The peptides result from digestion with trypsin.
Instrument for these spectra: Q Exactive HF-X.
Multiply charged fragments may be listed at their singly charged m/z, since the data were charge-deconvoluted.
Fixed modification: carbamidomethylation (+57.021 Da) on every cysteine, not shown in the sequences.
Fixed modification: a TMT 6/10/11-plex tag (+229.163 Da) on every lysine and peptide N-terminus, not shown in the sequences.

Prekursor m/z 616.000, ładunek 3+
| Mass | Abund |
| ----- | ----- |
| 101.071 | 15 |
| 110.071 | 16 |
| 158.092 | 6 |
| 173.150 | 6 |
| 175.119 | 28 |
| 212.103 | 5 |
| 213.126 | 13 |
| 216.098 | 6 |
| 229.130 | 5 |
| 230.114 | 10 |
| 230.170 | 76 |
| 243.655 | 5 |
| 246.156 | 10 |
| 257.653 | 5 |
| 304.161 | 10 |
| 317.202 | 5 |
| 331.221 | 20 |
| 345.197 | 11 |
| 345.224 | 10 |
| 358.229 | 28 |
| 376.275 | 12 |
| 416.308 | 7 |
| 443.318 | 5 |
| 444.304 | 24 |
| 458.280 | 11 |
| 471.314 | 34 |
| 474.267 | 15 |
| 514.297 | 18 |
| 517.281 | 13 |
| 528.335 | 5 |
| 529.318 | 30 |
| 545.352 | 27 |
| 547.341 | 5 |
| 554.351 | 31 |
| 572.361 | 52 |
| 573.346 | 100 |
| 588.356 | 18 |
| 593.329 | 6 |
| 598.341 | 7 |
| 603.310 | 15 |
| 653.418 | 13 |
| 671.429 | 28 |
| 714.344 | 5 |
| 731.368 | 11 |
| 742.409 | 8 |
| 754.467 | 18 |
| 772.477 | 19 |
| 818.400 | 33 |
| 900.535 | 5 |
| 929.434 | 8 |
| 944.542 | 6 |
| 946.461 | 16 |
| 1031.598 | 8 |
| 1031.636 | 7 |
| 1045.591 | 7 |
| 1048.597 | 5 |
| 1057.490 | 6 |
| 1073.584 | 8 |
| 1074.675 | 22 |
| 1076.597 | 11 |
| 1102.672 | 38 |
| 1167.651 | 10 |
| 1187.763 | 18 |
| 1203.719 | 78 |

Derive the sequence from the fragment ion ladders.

A neutral mass of 1844.978 Da follows from the precursor at m/z 616.000 with charge 3+.

y ladder, read from the C-terminal end, beginning with water plus a proton (19.018):
y1 175.119: +156.101 = R
y2 246.156: +71.037 = A
y3 345.224: +99.068 = V
y4 474.267: +129.043 = E
y5 603.310: +129.043 = E
y6 731.368: +128.058 = Q
y7 818.400: +87.032 = S
y8 946.461: +128.061 = Q
Interval from the last y ion to the full peptide (MH+): 899.52 = a stretch of undetermined residues

The b series is read from the N-terminus and starts from a proton (1.007):
b1 358.229: +357.222 = Q with the terminal +229.16
b2 471.314: +113.085 = L/I
b3 572.361: +101.047 = T
b4 671.429: +99.068 = V
b5 772.477: +101.048 = T
b6 900.535: +128.058 = Q

So the match is QLTVTQQSQEEVAR, and its mass works out to 1844.979 Da. The ladders do not distinguish L from I.

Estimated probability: 0.99
Marked peaks: 101.071 Imm-Q | 158.092 y1-NH3 | 175.119 y1 | 229.130 y2-NH3 | 230.170 intact tag | 246.156 y2 | 345.224 y3 | 358.229 b1 | 443.318 a2 | 471.314 b2 | 474.267 y4 | 554.351 b3-H2O | 572.361 b3 | 603.310 y5 | 653.418 b4-H2O | 671.429 b4 | 714.344 y6-NH3 | 731.368 y6 | 754.467 b5-H2O | 772.477 b5 | 818.400 y7 | 900.535 b6 | 929.434 y8-NH3 | 946.461 y8 | 1057.490 y9-NH3